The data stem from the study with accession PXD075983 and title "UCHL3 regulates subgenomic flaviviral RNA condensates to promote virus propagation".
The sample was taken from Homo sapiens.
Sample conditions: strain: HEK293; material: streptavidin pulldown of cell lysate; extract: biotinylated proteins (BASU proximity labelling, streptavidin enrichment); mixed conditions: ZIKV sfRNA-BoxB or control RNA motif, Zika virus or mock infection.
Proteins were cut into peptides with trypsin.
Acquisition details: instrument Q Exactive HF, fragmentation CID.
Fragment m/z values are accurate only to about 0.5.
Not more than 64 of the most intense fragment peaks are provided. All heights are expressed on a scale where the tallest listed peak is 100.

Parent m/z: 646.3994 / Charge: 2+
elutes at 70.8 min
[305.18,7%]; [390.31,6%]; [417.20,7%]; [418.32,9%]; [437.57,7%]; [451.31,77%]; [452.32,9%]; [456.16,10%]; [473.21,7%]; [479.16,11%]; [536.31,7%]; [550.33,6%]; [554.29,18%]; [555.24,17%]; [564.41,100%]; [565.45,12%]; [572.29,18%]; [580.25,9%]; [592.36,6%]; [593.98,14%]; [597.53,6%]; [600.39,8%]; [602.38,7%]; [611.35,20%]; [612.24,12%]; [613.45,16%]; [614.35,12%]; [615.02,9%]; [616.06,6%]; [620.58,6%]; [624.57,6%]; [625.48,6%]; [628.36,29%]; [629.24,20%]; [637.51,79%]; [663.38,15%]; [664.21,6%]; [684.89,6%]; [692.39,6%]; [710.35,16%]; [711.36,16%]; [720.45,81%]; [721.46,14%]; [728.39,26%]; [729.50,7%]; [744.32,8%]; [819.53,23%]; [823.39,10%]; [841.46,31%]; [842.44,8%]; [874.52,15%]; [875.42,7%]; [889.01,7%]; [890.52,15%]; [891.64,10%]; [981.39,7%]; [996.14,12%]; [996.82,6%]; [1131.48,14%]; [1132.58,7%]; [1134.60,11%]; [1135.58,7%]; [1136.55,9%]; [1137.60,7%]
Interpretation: QTTAAVGVLK[TMTpro]
Conf.: confident, 99%
Could also be: -
Modified residues: a TMTpro tag on K10
Calculated mass: 1290.7832 Da
Precursor error: +0.8 ppm
Share of listed intensity explained: 61%
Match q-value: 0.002
From protein: Lysine-specific demethylase RSBN1L (RSBN1L, Q6PCB5)
Residues: 582-591
Species: Homo sapiens
Residues the ladder does not order: Q1-A4
What each peak is: 451.31: y1; 564.41: y2; 663.38: y3; 720.45: y4; 819.53: y5; 890.52: y6; 473.21: b5; 572.29: b6; 728.39: b8; 841.46: b9; 456.16: b5-NH3; 554.29: b6-H2O; 611.35: b7-H2O; 710.35: b8-H2O; 823.39: b9-H2O; 637.51: p-H2O^2; 452.32: y1+i; 565.45: y2+i; 664.21: y3+i; 721.46: y4+i; 729.50: b8+i; 842.44: b9+i; 891.64: y6+i